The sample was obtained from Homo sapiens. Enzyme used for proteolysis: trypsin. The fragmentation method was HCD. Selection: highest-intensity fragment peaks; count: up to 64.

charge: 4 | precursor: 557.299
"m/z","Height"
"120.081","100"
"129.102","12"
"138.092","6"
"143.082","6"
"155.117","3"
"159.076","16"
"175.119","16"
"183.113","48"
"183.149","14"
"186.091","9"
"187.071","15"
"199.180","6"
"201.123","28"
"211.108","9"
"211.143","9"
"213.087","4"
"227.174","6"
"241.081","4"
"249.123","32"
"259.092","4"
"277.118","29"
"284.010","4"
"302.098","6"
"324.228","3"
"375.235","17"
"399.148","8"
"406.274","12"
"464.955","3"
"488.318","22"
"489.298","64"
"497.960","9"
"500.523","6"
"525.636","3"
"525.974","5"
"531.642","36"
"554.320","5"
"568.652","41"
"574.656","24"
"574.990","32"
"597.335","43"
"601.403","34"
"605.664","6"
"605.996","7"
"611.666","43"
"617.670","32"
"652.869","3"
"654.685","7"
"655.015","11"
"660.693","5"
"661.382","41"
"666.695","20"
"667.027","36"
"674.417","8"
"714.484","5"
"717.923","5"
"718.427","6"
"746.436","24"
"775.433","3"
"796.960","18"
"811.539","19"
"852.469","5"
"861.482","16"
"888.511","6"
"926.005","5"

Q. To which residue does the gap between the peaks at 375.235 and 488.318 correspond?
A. Gap of 113.083 observed, consistent with residue mass 113.084 for leucine or isoleucine (L/I).

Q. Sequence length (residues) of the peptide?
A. It contains 19 residues.

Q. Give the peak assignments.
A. imm. F = 120.08, TG internal = 159.08, y1 = 175.12, a2 = 201.12, b2-H2O = 211.11, EE-H2O internal = 241.08, FE-CO internal = 249.12, EE internal = 259.09, FE internal = 277.12, y3 = 375.24, y4 = 488.32, y8^2+ = 489.30, y13^3+ = 497.96, y14^3+ = 531.64, y15^3+ = 574.66, y15^3+ 13C = 574.99, y10^2+ = 597.34, y16^3+ = 617.67, y11-NH3^2+ = 652.87, y11^2+ = 661.38, y17^3+ = 666.70, y17^3+ 13C = 667.03, y6 = 674.42, y12^2+ = 717.92, y12^2+ 13C = 718.43, y13^2+ = 746.44, y14^2+ = 796.96, y15-H2O^2+ = 852.47, y15^2+ = 861.48, y16^2+ = 926.01

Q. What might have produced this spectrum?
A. EVFEETGIKSEFRSVLSIR (confident)